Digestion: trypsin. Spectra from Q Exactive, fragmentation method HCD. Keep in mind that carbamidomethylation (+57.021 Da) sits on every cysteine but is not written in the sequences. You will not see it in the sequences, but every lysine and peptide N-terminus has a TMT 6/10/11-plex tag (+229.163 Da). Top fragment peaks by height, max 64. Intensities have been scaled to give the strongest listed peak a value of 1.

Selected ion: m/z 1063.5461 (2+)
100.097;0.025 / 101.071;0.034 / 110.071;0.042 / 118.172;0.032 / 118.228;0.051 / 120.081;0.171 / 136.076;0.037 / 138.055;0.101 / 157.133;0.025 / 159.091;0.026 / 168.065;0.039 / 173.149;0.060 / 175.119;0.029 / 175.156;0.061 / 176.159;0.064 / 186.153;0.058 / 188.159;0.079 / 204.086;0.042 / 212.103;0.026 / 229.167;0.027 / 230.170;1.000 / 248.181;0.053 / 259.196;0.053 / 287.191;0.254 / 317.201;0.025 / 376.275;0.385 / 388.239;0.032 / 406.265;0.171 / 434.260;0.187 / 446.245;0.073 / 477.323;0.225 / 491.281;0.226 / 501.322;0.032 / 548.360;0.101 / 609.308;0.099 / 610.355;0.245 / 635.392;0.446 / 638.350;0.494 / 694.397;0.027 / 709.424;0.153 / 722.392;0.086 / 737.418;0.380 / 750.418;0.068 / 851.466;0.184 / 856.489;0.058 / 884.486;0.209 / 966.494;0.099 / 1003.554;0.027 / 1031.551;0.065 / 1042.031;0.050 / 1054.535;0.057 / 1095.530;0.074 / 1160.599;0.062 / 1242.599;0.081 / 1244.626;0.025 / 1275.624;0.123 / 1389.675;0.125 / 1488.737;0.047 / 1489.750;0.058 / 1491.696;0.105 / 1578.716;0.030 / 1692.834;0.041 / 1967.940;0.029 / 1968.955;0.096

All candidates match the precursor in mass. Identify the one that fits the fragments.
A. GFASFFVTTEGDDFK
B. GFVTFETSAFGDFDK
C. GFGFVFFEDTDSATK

Selected: C, GFGFVFFEDTDSATK. The b and y ion matches total 5 for A, 5 for B and 23 for C.

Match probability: 99%
Interpreted peaks: 120.081 (F immonium) | 230.170 (cleaved tag) | 259.196 (a1) | 287.191 (b1) | 376.275 (y1) | 406.265 (a2) | 434.260 (b2) | 477.323 (y2) | 491.281 (b3) | 548.360 (y3) | 610.355 (a4) | 635.392 (y4) | 638.350 (b4) | 709.424 (a5) | 737.418 (b5) | 750.418 (y5) | 851.466 (y6) | 856.489 (a6) | 884.486 (b6) | 966.494 (y7) | 1003.554 (a7) | 1031.551 (b7) | 1054.535 (precursor-H2O++) | 1095.530 (y8) | 1160.599 (b8) | 1242.599 (y9) | 1275.624 (b9) | 1389.675 (y10) | 1488.737 (y11) | 1489.750 (y11 M+1) | 1491.696 (b11) | 1578.716 (b12) | 1692.834 (y13)